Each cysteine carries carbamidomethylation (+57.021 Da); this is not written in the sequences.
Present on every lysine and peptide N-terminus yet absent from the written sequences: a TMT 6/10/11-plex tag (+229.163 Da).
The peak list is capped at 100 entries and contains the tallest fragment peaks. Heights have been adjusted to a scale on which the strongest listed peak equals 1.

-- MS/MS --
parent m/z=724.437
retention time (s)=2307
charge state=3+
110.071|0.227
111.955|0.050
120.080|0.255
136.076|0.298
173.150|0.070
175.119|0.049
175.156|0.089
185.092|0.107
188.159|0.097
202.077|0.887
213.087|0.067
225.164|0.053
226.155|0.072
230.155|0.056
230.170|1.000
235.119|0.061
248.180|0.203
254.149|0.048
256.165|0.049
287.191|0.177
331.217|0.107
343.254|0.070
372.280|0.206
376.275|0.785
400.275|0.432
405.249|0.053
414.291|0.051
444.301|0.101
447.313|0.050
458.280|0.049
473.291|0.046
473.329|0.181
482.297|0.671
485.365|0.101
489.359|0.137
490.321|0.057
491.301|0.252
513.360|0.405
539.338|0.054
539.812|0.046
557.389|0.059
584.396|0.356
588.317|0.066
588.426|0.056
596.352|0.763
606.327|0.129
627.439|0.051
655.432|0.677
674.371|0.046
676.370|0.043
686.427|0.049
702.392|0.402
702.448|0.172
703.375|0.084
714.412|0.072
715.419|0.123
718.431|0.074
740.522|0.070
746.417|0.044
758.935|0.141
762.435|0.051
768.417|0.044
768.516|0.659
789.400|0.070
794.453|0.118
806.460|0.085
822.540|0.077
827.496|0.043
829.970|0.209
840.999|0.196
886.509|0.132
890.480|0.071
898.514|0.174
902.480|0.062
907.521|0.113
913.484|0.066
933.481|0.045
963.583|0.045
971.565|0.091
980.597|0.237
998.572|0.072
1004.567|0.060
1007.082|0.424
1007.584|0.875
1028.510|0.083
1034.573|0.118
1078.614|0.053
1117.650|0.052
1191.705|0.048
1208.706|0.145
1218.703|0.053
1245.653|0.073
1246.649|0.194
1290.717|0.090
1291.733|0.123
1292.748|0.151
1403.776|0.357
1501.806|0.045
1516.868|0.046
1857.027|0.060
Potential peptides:
#1 GLIAALPDIDKDDK, probability 0.99
Molecular formula: C89[13C]12H170N19[15N]3O29 | Theoretical neutral mass: 2170.2818 Da | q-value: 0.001 | Protein match: AraC family transcriptional regulator (EU348_11485, A0A411DN30)
Assignments: 230.170 (intact tag); 376.275 (y1); 596.352 (y6 2+); 655.432 (b5); 482.297 (y4 2+); 768.516 (b6); 400.275 (b2); 513.360 (b3); 702.392 (y8 2+); 1403.776 (y8); 584.396 (b4); 491.301 (y2); 980.597 (b8); 829.970 (y11 2+); 372.280 (a2); 840.999 (b12 2+); 287.191 (b1); 898.514 (b13 2+); 1208.706 (b10); 758.935 (y9 2+); 886.509 (y12 2+); 606.327 (y3); 794.453 (y10 2+); 185.092 (int(PD-CO)); 485.365 (a3); 718.431 (prec-H2O 3+); 740.522 (a6); 213.087 (int(PD)); 588.317 (y3-H2O); 913.484 (int(PDIDKD)); 1078.614 (y5); 627.439 (a5); 256.165 (int(IAA)); 1191.705 (y6); 473.291 (y2-H2O); 1516.868 (y9); 539.812 (y5 2+); 963.583 (y4)

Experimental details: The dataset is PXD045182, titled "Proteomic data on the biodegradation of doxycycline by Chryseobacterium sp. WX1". Source organism: Chryseobacterium sp. P567. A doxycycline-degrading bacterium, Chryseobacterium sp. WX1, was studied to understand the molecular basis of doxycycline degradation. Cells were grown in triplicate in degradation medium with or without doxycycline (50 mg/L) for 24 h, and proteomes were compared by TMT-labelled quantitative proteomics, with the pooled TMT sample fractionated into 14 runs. Experimental condition: strain: WX1; material: cells; time: 24 h; medium: doxycycline degradation medium. The peptides come from proteins digested with trypsin. Setup: Orbitrap Exploris 480, HCD.